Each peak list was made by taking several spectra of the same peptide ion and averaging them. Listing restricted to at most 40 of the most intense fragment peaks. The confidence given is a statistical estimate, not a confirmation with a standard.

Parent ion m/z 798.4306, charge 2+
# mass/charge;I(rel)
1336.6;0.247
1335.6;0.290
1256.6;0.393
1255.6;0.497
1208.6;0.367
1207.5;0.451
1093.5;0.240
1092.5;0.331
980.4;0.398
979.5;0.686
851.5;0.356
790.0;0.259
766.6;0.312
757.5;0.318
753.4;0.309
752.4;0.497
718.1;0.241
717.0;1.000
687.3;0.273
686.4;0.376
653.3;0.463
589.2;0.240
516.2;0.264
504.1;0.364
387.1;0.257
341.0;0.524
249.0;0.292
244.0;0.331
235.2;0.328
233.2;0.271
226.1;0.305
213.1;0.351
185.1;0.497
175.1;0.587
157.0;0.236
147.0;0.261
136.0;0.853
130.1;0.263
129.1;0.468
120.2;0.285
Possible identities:
1) YPQDIQVVHEVIR: 0.99
PTMs: none
Elemental formula: C72H114N20O21
Calculated mass: 1594.8467 Da
Intensity explained: 51%
Backbone bonds with an ion: 11 of 12
Fragment ions:
- 175.1: y1
- 387.1: y3
- 516.2: y4
- 653.3: y5
- 752.4: y6
- 851.5: y7
- 979.5: y8
- 1092.5: y9
- 1207.5: y10
- 1335.6: y11
- 717.0: y12^2+
- 504.1: b4
- 157.0: y1-H2O
- 233.2: a2
- 589.2: a5
- 753.4: y6 13C
- 980.4: y8 13C
- 1093.5: y9 13C
- 1208.6: y10 13C
- 1336.6: y11 13C

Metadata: Source species: Zea mays. These are HCD spectra. Expect fragment mass errors of up to 0.5 m/z.